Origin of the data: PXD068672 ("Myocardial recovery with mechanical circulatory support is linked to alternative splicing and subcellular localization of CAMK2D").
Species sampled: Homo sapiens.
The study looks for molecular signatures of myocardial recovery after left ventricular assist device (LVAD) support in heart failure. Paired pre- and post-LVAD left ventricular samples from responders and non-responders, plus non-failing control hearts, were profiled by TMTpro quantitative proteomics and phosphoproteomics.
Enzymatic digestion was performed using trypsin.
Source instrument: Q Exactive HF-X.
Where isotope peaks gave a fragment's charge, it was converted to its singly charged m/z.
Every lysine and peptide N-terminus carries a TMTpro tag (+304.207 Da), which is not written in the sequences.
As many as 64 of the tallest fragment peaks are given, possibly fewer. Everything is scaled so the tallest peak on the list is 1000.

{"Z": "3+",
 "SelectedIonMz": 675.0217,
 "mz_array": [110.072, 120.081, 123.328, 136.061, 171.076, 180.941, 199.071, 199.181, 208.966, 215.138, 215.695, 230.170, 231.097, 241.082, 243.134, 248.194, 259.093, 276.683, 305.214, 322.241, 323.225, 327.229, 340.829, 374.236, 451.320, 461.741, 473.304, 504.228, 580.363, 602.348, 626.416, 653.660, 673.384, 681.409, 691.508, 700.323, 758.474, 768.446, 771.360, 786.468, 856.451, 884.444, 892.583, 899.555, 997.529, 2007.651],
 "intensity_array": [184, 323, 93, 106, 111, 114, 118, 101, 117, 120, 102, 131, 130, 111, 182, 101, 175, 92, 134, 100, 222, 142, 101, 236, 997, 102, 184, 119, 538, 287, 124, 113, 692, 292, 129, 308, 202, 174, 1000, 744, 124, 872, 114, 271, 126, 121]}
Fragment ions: 215.138 (internal LE-CO); 231.097 (internal TE); 241.082 (internal EE-H2O); 243.134 (internal LE); 259.093 (internal EE); 305.214 (whole tag); 451.320 (y1); 473.304 (b2-H3PO4); 580.363 (y2); 602.348 (b3-H3PO4); 673.384 (b4-H3PO4); 681.409 (y3); 700.323 (b3); 768.446 (y4); 771.360 (b4); 786.468 (b5-H3PO4); 856.451 (a5); 884.444 (b5); 899.555 (b6-H3PO4); 997.529 (b6)
Proposed sequence: S(ph)VEAILEESTEK - 0.99
Modified residues: phosphorylation on S1
Theoretical neutral mass: 2022.0419 Da
Precursor error: +0.7 ppm
Explained intensity: 68%
Bonds covered: 8 of 11
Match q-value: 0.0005
Measured neutral mass: 2022.043 Da
Order taken from the database: S1-E3